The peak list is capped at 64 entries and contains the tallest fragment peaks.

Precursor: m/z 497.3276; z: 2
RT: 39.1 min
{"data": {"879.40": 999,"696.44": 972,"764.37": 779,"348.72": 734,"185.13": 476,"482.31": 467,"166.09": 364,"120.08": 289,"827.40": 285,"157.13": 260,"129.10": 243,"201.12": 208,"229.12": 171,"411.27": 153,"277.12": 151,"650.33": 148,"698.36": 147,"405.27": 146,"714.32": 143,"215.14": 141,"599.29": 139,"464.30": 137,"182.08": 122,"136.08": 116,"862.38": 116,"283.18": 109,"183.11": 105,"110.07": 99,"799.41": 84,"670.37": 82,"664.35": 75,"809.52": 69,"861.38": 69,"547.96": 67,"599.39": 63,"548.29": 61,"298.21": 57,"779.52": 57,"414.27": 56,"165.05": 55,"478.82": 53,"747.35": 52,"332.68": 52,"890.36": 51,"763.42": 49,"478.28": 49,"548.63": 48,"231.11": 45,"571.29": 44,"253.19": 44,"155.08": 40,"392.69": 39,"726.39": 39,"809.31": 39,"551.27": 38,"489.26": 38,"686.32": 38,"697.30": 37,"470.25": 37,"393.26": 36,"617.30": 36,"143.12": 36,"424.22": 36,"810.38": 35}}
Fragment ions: 696.44 [y7] | 348.72 [y7++] | 185.13 [b2] | 482.31 [internal PGKKA] | 157.13 [a2] | 411.27 [internal PGKK] | 405.27 [y8++] | 215.14 [y2] | 283.18 [internal PGK] | 809.52 [y8] | 599.39 [y6] | 298.21 [b3] | 779.52 [b8] | 414.27 [y4]
Proposed sequence: ALIPGKKAPV
Conf.: near certain
Modified residues: none | Chemical formula: C47H84N12O11 | Precursor mass error: +2.4 ppm | Explained intensity: 38% | Bonds covered: 5 of 9 | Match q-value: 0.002 | Precursor neutral mass: 992.641 Da
Probable co-eluting peptide: IDNGRAAEF/2 at m/z 496.74, with 166.09 [y1] | 229.12 [b2] | 650.33 [y6] | 698.36 [b7] | 764.37 [y7] | 827.40 [b8] | 879.40 [y8]

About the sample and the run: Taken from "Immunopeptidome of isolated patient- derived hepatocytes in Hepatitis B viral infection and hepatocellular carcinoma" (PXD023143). Sample source (organism): Homo sapiens. Sample details: extract: HLA-I bound peptides (immunoprecipitation). The peptides under study were measured in the absence of a protease digestion step. Which instrument and fragmentation? Orbitrap Fusion Lumos and HCD.